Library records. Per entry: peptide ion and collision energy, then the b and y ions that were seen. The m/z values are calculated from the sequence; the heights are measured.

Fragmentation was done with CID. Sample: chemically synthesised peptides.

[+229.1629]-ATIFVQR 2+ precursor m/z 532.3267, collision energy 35
175.119:22% [y1]
301.207:14% [b1]
303.178:3% [y2]
402.246:18% [y3]
515.339:41% [b3]
549.314:11% [y4]
662.398:100% [y5]
761.476:62% [b5]
763.446:33% [y6]
889.534:33% [b6]

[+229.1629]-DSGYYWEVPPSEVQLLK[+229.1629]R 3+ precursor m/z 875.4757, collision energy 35
345.197:3% [b1]
432.229:1% [b2]
443.805:1% [y5++]
489.251:3% [b3]
493.340:5% [y6++]
532.377:1% [y2]
601.377:2% [y8++]
645.461:2% [y3]
649.903:10% [y9++]
652.314:12% [b4]
698.430:100% [y10++]
747.964:21% [y11++]
758.545:2% [y4]
812.485:5% [y12++]
815.377:24% [b5]
886.604:2% [y5]
905.525:3% [y13++]
985.672:2% [y6]
987.057:4% [y14++]
1001.457:10% [b6]
1068.588:2% [y15++]
1097.099:1% [y16++]
1114.715:2% [y7]
1130.499:29% [b7]
1140.615:4% [y17++]
1201.747:4% [y8]
1225.654:5% [b17++]
1229.568:26% [b8]
1298.799:8% [y9]
1395.852:25% [y10]
1494.921:1% [y11]

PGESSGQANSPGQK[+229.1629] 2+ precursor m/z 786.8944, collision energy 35
284.124:5% [b3]
371.156:5% [b4]
376.276:14% [y1]
458.188:2% [b5]
504.334:5% [y2]
515.210:2% [b6]
561.356:7% [y3]
643.268:10% [b7]
645.336:4% [y11++]
658.409:100% [y4]
709.857:1% [y12++]
714.305:10% [b8]
738.368:2% [y13++]
745.441:44% [y5]
828.348:11% [b9]
859.484:33% [y6]
915.380:12% [b10]
930.521:31% [y7]
1058.579:5% [y8]
1115.601:10% [y9]
1197.513:3% [b13]
1202.633:6% [y10]
1289.665:3% [y11]

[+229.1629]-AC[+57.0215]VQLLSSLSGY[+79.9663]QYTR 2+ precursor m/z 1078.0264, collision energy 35
301.207:2% [b1]
439.230:4% [y3]
461.238:23% [b2]
560.306:25% [b3]
567.289:8% [y4]
577.748:5% [y9++]
677.806:1% [y11++]
688.365:63% [b4]
734.348:1% [y12++]
798.377:1% [y13++]
801.449:87% [b5]
810.318:5% [y5]
847.911:1% [y14++]
867.340:24% [y6]
914.533:100% [b6]
927.926:1% [y15++]
954.372:55% [y7]
1001.565:51% [b7]
1067.456:11% [y8]
1088.597:8% [b8]
1154.488:41% [y9]
1201.681:15% [b9]
1241.520:79% [y10]
1288.713:19% [b10]
1345.735:5% [b11]
1354.604:45% [y11]
1467.688:33% [y12]
1588.764:8% [b12]
1694.815:8% [y14]
1716.823:4% [b13]
1854.846:8% [y15]
1879.886:3% [b14]
1980.934:5% [b15]

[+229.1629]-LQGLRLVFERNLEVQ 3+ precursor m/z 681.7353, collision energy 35
246.145:8% [y2]
343.254:16% [b1]
399.263:52% [b5++]
455.805:12% [b6++]
471.313:16% [b2]
505.340:24% [b7++]
528.334:20% [b3]
578.874:24% [b8++]
602.314:8% [y5]
623.843:76% [y10++]
641.418:20% [b4]
643.395:100% [b9++]
701.894:4% [y11++]
721.446:12% [b10++]
758.416:44% [y6]
778.467:12% [b11++]
786.946:16% [y13++]
835.009:8% [b12++]
850.976:44% [y14++]
887.458:8% [y7]
899.530:68% [b13++]
949.065:16% [b14++]
1034.526:20% [y8]
1133.595:12% [y9]
1246.679:24% [y10]